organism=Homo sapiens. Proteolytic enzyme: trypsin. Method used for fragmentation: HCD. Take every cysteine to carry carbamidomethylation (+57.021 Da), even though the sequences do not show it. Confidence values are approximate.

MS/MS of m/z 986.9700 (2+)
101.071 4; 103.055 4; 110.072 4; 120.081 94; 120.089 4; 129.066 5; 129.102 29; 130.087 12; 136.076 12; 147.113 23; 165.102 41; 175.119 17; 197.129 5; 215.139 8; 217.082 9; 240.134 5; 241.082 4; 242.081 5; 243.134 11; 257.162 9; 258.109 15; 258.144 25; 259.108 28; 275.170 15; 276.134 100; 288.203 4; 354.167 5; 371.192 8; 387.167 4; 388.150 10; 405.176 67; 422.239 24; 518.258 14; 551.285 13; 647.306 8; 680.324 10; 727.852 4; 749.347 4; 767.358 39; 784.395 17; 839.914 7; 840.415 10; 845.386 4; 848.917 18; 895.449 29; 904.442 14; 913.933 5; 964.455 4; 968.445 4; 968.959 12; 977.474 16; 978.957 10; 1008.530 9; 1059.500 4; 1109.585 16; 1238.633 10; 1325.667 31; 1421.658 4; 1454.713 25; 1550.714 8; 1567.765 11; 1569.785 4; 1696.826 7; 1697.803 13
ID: FQELESETLKSEEFQK selected as M+1 [probable, 90%]
Modified residues: none
Calculated monoisotopic mass: 1970.9473 Da
Explained intensity: 84%
Cleavages seen: 14 of 15
Source protein: Prostatic acid phosphatase (ACP3, P15309)
Residues: 164-179
Neutral mass: 1971.925 Da (M+1 peak)
Explained peaks: b2 at 276.134, immonium F at 120.081, b3 at 405.176, y6 at 767.358, y11 at 1325.667, y1-H2O at 129.102, y7 at 895.449, b2-NH3 at 259.108, y2-NH3 at 258.144, y12 at 1454.713, y3 at 422.239, y1 at 147.113, y14++ at 848.917, y13++ at 784.395, y9 at 1109.585, precursor-H2O++ at 977.474, y2 at 275.170, internal QE at 258.109, b4 at 518.258, y15-NH3++ at 904.442, y4 at 551.285, b14 at 1697.803, y1-NH3 at 130.087, internal EL at 243.134, y13 at 1567.765, y14-NH3++ at 840.415, y10 at 1238.633, y5 at 680.324, b3-NH3 at 388.150, y8 at 1008.530, internal ES at 217.082, y2-H2O at 257.162, b13 at 1550.714, b5 at 647.306, internal QEL at 371.192, internal TL at 215.139, y14-H2O++ at 839.914, y14 at 1696.826, internal TL-H2O at 197.129, y6-H2O at 749.347, b9-H2O at 1059.500, immonium Q at 101.071, b3-H2O at 387.167, y12++ at 727.852, b12 at 1421.658